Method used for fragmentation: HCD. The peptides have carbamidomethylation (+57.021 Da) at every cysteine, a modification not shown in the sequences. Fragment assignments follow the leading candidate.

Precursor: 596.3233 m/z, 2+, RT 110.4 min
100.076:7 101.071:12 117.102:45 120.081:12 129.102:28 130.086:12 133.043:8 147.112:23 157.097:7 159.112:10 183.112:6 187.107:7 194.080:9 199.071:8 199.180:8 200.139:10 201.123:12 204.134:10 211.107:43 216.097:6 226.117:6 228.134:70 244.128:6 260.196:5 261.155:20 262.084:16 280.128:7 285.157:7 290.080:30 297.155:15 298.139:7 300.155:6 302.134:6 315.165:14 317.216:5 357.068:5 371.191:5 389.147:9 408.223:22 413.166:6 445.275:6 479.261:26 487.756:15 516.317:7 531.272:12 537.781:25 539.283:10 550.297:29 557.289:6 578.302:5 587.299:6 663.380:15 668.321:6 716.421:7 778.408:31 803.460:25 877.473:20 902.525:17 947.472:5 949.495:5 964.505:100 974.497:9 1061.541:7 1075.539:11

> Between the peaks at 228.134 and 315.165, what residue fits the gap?
A residue mass of 87.032, that of serine (S), matches the observed gap of 87.031.

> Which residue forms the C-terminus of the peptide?
Lysine, i.e. K.

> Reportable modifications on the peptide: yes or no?
No modifications to list.

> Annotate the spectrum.
y1 (147.112) | y2 (261.155) | y3 (408.223) | y4 (479.261) | y5 (550.297) | y6 (663.380) | y7 (778.408) | y8 (877.473) | y9 (964.505) | b2 (228.134) | b3 (315.165) | y1-H2O (129.102) | y1-NH3 (130.086) | y2-NH3 (244.128) | y9-NH3 (947.472) | y10-NH3 (1075.539) | y10-H2O++ (537.781) | b2-NH3 (211.107) | b3-H2O (297.155) | b3-NH3 (298.139) | a2 (200.139) | internal SV-CO (159.112) | internal SV (187.107) | internal QS (216.097) | internal DIA (300.155) | internal SVD (302.134) | internal DIAA (371.191) | immonium Q (101.071) | immonium F (120.081)

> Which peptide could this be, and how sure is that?
VQSVDIAAFNK, very strong, 99%